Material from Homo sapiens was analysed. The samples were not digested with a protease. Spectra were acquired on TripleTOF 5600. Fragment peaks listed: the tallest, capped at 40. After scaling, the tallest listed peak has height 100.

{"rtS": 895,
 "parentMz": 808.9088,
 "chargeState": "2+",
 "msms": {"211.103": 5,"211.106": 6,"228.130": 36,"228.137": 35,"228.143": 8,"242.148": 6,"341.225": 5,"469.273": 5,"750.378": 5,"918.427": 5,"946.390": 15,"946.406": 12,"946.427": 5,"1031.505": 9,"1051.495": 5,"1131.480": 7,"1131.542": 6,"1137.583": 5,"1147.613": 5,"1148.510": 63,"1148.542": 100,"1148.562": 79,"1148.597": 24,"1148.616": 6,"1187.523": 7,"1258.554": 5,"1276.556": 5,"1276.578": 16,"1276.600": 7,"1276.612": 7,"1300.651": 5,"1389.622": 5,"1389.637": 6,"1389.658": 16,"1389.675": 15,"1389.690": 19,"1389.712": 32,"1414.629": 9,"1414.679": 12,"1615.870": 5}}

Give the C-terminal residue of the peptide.
A, that is, alanine.

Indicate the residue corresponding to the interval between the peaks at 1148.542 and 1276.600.
Observed 128.058, residue mass 128.059, matched to glutamine (Q).

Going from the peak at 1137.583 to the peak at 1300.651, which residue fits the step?
Difference 163.068, in line with tyrosine (Y) (residue mass 163.063).

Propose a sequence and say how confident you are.
VQLQPNGERDYNIA
Certainty: almost certain, 99%

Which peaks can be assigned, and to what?
y9 at 1051.495, y10 at 1148.542, y11 at 1276.600, y12 at 1389.675, b2 at 228.137, b3 at 341.225, b4 at 469.273, b10 at 1137.583, b11 at 1300.651, b12 at 1414.679, y10-NH3 at 1131.542, y11-H2O at 1258.554, y13-H2O^2+ at 750.378, b2-NH3 at 211.106

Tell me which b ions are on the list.
b2, b3, b4, b10, b11 and b12.

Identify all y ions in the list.
y9, y10, y11 and y12.